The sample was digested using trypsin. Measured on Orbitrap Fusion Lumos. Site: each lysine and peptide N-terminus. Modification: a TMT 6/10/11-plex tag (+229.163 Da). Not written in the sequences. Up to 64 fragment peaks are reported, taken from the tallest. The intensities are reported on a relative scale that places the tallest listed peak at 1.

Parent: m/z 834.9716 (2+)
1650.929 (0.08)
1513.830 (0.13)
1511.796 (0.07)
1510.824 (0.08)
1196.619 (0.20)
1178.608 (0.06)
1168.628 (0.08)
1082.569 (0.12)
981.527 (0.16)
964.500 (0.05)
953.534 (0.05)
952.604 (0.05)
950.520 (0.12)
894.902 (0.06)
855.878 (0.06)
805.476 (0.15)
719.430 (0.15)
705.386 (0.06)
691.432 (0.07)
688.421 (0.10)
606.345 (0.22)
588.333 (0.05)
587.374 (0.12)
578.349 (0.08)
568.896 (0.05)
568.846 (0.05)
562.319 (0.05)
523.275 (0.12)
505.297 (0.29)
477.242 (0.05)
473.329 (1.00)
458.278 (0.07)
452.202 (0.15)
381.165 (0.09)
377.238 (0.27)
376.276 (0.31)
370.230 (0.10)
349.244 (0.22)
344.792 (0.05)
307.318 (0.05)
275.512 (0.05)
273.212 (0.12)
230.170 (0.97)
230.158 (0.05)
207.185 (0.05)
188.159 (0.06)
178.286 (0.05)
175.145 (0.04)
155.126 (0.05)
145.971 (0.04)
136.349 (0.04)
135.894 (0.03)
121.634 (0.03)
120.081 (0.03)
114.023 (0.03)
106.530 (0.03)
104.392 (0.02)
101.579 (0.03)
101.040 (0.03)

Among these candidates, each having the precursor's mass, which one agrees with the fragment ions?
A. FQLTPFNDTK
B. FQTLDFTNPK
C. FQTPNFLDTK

It's B: FQTLDFTNPK. Series b and y, matched ions: 5 for A, 12 for B and 5 for C.

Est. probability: 98%
What each peak is: immonium F = 120.081, tag ion = 230.170, a1 = 349.244, y1 = 376.276, b1 = 377.238, y2 = 473.329, b2 = 505.297, a3 = 578.349, y3 = 587.374, b3-H2O = 588.333, b3 = 606.345, y4 = 688.421, a4 = 691.432, b4 = 719.430, y6 = 950.520, a6 = 953.534, b6-NH3 = 964.500, b6 = 981.527, b7 = 1082.569, a8 = 1168.628, b8-H2O = 1178.608, b8 = 1196.619